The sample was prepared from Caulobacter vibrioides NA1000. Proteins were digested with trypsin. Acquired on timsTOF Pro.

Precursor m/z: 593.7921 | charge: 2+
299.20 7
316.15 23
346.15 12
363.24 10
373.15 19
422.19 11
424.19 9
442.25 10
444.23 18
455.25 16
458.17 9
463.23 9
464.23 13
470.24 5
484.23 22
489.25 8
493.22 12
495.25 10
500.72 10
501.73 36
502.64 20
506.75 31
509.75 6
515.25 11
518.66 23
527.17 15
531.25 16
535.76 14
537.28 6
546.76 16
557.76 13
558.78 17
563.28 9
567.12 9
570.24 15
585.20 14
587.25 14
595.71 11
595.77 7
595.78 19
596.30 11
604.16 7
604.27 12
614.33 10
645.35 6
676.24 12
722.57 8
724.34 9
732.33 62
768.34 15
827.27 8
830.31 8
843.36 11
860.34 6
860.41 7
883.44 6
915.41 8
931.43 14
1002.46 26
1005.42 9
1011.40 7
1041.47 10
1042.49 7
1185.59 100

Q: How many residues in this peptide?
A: 11 residues in total.

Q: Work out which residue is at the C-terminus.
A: The residue is arginine (R).

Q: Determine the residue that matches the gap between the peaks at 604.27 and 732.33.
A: With a residue mass of 128.06, glutamine (Q) matches the gap of 128.06.

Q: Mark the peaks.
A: 489.25 is y4, 604.27 is y5 +D, 732.33 is y6 +Q, 931.43 is y8 +AQ, 1002.46 is y9 +A, 501.73 is y9^2+, 455.25 is b5, 883.44 is b9, 587.25 is y5-NH3, 843.36 is y7-NH3, 422.19 is y7-NH3^2+, 493.22 is y9-NH3^2+

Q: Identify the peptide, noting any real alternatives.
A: AIAAQQDGQER
Est. probability: 99%

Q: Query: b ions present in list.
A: b5 and b9.

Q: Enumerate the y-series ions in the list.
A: y4, y5, y6, y8 and y9.